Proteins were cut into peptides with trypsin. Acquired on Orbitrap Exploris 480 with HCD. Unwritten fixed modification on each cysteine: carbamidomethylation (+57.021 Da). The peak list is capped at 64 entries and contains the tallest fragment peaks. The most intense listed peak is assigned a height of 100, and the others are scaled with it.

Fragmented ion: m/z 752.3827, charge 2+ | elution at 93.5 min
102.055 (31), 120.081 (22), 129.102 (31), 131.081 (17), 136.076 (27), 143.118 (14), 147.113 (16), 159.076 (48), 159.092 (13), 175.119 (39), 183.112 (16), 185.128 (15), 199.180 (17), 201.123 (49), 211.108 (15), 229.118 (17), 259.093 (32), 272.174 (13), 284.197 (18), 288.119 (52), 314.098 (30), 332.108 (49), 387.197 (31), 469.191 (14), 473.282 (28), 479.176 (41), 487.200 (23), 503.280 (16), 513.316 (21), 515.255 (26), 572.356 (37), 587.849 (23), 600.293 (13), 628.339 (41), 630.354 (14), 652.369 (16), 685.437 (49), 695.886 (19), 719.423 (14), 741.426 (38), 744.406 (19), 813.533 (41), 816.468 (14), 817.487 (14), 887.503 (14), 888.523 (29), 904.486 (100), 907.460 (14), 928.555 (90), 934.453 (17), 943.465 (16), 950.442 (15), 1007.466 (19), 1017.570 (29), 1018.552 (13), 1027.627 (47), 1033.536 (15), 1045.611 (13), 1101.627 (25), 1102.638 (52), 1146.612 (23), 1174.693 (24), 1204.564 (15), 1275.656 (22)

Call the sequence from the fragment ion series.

The precursor at m/z 752.3827 with charge 2+ has a neutral mass of 1502.751 Da.

y-ion ladder, read starting at the C-terminus, from H2O plus a proton (19.018):
y1 175.119: +156.101 = R
y3 387.197: +212.078 = tentatively D + P, order unknown
y4 515.255: +128.058 = Q
y5 628.339: +113.084 = L/I
y6 741.426: +113.087 = L/I
y7 904.486: +163.060 = Y
y8 1017.570: +113.084 = L/I
y9 1146.612: +129.042 = E
y10 1275.656: +129.044 = E
Delta mass, final y ion to intact peptide (MH+): 228.10 = tentatively D + L/I, or E + V, or M + P, or N + N, order unknown

b series from the N-terminal end, starting value H+ (1.007):
b2 229.118: +228.111 = tentatively D + L/I, or E + V, or M + P, order unknown
b4 487.200: +258.082 = maybe E + E

Putting the steps together: [228.111 Da]EELYLLQ[212.078 Da]R. This is not a full sequence. I and L are not distinguished.

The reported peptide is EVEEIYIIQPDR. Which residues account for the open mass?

228.111: EV, 228.111 by calculation
212.078: PD, 212.080 by calculation
The peptide's calculated mass is 1502.762 Da.

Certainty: 0.90
Matched peaks: 175.119 is y1, 387.197 is y3, 515.255 is y4, 628.339 is y5, 741.426 is y6, 904.486 is y7, 1017.570 is y8, 1146.612 is y9, 1275.656 is y10, 229.118 is b2, 487.200 is b4, 211.108 is b2-H2O, 469.191 is b4-H2O, 102.055 is a1, 201.123 is a2, 136.076 is imm Y